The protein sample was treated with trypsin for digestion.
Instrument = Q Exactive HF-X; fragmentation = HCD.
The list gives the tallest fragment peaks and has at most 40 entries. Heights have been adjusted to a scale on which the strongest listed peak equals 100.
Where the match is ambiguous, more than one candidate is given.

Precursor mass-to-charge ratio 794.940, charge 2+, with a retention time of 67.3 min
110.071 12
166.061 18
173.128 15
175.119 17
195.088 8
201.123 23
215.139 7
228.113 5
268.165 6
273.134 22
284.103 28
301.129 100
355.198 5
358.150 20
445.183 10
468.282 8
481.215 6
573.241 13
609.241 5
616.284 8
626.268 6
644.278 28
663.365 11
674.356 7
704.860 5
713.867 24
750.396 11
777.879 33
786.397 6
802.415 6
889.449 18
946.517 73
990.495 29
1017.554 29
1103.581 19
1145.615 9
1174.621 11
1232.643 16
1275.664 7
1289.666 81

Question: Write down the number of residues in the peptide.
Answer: Number of residues: 15.

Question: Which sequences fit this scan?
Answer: TVLTALTSQNTQGVR - almost certain, 99%

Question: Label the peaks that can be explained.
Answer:
- a2, 173.128
- y1, 175.119
- b2, 201.123
- b5-H2O, 468.282
- y6, 674.356
- y7, 802.415
- y8, 889.449
- y9, 990.495
- y10, 1103.581
- y11, 1174.621
- y12, 1275.664

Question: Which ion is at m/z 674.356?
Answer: m/z: 674.356 | Ion: y6 | Description: the last 6 residues (NTQGVR), charge 1+

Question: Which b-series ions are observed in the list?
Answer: b2.